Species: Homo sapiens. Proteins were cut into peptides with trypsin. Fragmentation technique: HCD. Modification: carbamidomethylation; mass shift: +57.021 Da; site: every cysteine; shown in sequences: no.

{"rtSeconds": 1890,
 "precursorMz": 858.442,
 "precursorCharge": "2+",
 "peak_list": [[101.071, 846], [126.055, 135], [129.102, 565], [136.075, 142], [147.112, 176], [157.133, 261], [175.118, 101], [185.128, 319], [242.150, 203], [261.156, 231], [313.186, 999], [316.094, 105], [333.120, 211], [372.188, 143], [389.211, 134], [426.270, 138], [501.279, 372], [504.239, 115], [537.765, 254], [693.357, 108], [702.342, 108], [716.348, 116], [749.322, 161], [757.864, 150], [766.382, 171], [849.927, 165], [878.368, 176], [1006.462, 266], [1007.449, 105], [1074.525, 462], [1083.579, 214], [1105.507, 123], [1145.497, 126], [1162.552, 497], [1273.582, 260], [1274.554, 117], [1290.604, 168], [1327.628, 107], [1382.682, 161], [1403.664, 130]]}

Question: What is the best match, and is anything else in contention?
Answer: ALQIQGVKENMDQNK (prob. 0.99)

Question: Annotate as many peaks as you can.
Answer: 313.186 -> b3, 101.071 -> imm. Q, 129.102 -> y1-H2O, 1162.552 -> y10, 185.128 -> b2, 1006.462 -> y8, 157.133 -> a2, 1273.582 -> y11-NH3, 261.156 -> y2, 242.150 -> internal-LQ, 147.112 -> y1, 878.368 -> y7, 766.382 -> y13++, 1290.604 -> y11, 849.927 -> prec-NH3++, 749.322 -> y6, 757.864 -> y13-NH3++, 372.188 -> y3-NH3, 426.270 -> b4, 389.211 -> y3, 504.239 -> y4, 702.342 -> y12++

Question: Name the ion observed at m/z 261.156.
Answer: For m/z 261.156, the assignment is y2: the last 2 residues (NK), charge 1+.

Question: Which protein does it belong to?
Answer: Coiled-coil domain-containing protein 183 (CCDC183, Q5T5S1), residues 28 to 42.

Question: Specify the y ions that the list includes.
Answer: y1, y2, y3, y4, y6, y7, y8, y10, y11, y12 and y13.

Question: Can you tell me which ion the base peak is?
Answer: Ion b3 is the peak at m/z 313.186: the first 3 residues (ALQ), charge 1+.